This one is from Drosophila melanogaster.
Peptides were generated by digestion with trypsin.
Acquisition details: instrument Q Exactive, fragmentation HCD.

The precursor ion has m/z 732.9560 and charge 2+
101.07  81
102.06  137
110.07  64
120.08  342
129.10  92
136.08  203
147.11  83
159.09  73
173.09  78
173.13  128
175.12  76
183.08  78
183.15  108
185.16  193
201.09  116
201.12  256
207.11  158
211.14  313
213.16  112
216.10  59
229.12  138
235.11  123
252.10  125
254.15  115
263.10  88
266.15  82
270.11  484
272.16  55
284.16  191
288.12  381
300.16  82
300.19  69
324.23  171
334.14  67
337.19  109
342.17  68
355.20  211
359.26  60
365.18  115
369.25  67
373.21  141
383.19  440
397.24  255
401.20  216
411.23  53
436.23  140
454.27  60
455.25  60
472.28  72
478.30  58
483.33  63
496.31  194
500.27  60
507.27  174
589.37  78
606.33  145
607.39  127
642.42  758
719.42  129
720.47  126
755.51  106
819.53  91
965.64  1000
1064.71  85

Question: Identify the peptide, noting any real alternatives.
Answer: EASLVPLIPSVLVK [0.99]

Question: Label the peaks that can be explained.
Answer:
  102.06 a1
  129.10 y1-H2O
  147.11 y1
  173.09 a2
  173.13 int SL-CO
  183.08 b2-H2O
  183.15 int PL-CO
  185.16 int LV-CO
  201.09 b2
  201.12 int SL
  211.14 int PL
  213.16 int LV
  254.15 int ASL-H2O
  266.15 int PSV-H2O
  270.11 b3-H2O
  272.16 int ASL
  284.16 int PSV
  288.12 b3
  300.19 int SLV
  324.23 int PLI
  359.26 y3
  369.25 y7-H2O^2
  373.21 a4
  383.19 b4-H2O
  397.24 int SLVP
  401.20 b4
  472.28 a5
  483.33 y9^2
  496.31 int PSVLV
  500.27 b5
  642.42 y6
  755.51 y7
  965.64 y9
  1064.71 y10

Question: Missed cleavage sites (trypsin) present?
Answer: Missed sites: 0.

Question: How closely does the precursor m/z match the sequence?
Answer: Taking 732.9554 as the calculated m/z, the error equals +0.8 ppm.

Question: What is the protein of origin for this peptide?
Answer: LD24471p (LD24471, O77477), residues 72 to 85.

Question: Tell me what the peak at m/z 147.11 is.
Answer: The m/z 147.11 peak is y1, meaning the last residue (K), charge 1+.